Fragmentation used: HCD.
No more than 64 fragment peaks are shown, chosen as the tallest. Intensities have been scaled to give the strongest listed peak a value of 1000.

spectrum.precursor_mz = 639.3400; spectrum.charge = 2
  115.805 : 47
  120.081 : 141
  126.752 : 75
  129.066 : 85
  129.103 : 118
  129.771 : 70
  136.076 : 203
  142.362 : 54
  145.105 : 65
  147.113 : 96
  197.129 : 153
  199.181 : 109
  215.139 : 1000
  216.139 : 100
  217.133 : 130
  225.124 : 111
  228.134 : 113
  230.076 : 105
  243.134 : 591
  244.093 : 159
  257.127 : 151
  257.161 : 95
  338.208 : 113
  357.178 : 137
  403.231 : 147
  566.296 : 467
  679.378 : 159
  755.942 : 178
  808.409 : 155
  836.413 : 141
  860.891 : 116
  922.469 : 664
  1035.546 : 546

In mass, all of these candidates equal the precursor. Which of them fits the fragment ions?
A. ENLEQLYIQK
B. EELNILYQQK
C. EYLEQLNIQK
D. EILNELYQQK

Best fit: D

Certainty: very strong, 99%
Annotation:
m/z 215.139: a2
m/z 922.469: y7
m/z 243.134: b2
m/z 1035.546: y8
m/z 566.296: y4
m/z 136.076: Y immonium
m/z 679.378: y5
m/z 244.093: internal NE
m/z 257.127: internal QQ
m/z 403.231: y3
m/z 357.178: internal LNE
m/z 129.103: y1-18
m/z 228.134: internal LN
m/z 338.208: b3-18
m/z 225.124: b2-18
m/z 147.113: y1
m/z 257.161: y2-18